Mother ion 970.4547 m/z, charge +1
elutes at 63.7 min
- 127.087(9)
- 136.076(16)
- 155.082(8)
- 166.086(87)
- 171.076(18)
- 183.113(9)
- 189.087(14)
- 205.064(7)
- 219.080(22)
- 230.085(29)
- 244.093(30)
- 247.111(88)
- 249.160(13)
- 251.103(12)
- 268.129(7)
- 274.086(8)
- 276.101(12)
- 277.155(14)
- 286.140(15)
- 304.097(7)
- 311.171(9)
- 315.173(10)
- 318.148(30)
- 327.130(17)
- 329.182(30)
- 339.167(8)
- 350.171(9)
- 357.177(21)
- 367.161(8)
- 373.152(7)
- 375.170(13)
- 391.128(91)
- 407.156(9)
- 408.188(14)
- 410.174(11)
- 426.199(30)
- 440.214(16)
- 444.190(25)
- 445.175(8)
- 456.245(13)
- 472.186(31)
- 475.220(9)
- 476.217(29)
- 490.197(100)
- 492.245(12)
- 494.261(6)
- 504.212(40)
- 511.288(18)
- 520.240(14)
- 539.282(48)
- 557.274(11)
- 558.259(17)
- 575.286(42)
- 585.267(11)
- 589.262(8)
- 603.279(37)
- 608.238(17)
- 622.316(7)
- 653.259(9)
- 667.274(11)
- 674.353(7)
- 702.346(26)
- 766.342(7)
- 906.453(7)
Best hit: VM[Oxidation]AGDIYSV, very strong, 99%
Modified residues: oxidation on M2
Error: -0.3 ppm
Explained intensity: 51%
Bond coverage: 6 of 8
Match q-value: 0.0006
Source protein: Perilipin-2 (PLIN2, Q99541)
Protein positions: 348-356
Neutral mass: 969.447 Da
Residues the ladder does not order: V1-M2, S8-V9
Interpreted peaks:
- 127.087(9) = ?
- 136.076(16) = Imm-Y
- 155.082(8) = ?
- 166.086(87) = ?
- 171.076(18) = ?
- 183.113(9) = b2-CH4SO
- 189.087(14) = ?
- 205.064(7) = ?
- 219.080(22) = ?
- 230.085(29) = ?
- 244.093(30) = int AGD
- 247.111(88) = b2
- 249.160(13) = ?
- 251.103(12) = ?
- 268.129(7) = ?
- 274.086(8) = ?
- 276.101(12) = int M[Oxidation]AG
- 277.155(14) = ?
- 286.140(15) = int GDI
- 304.097(7) = ?
- 311.171(9) = b4-CH4SO
- 315.173(10) = ?
- 318.148(30) = b3
- 327.130(17) = ?
- 329.182(30) = ?
- 339.167(8) = ?
- 350.171(9) = y3-H2O
- 357.177(21) = int AGDI
- 367.161(8) = ?
- 373.152(7) = ?
- 375.170(13) = b4
- 391.128(91) = int M[Oxidation]AGD
- 407.156(9) = ?
- 408.188(14) = ?
- 410.174(11) = ?
- 426.199(30) = b5-CH4SO
- 440.214(16) = ?
- 444.190(25) = ?
- 445.175(8) = ?
- 456.245(13) = ?
- 472.186(31) = b5-H2O
- 475.220(9) = ?
- 476.217(29) = ?
- 490.197(100) = b5
- 492.245(12) = ?
- 494.261(6) = ?
- 504.212(40) = ?
- 511.288(18) = ?
- 520.240(14) = ?
- 539.282(48) = b6-CH4SO
- 557.274(11) = ?
- 558.259(17) = ?
- 575.286(42) = a6
- 585.267(11) = b6-H2O
- 589.262(8) = ?
- 603.279(37) = b6
- 608.238(17) = ?
- 622.316(7) = ?
- 653.259(9) = ?
- 667.274(11) = ?
- 674.353(7) = ?
- 702.346(26) = b7-CH4SO
- 766.342(7) = b7
- 906.453(7) = precursor-CH4SO

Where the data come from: Sample: Homo sapiens. Recorded for this sample: extract: HLA-I bound peptides (immunoprecipitation). No enzymatic digestion preceded the measurement of these peptides. Instrument: Orbitrap Fusion Lumos (fragmentation by HCD).